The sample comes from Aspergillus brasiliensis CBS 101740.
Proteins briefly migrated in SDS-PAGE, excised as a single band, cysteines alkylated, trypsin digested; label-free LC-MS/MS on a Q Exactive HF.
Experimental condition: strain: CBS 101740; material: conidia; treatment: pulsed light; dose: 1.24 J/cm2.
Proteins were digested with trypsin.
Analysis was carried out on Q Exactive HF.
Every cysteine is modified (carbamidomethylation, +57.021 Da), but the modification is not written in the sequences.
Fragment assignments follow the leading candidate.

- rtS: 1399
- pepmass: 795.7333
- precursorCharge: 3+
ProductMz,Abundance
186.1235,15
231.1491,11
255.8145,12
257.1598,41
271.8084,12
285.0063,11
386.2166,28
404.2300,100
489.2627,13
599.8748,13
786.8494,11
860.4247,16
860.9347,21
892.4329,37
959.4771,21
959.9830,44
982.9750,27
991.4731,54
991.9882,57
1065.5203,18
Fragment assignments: 489.2627 y4, 892.4329 y16^2+, 991.4731 y18^2+, 257.1598 b3, 404.2300 b4, 959.4771 y18-64^2+, 982.9750 y18-17^2+, 386.2166 b4-18, 186.1235 internal-GK, 959.9830 y18-64^2+ isotope
Suggested sequence: AGKFPTPVSHAEDM(ox)ANKVNEVK
Reliability: 60%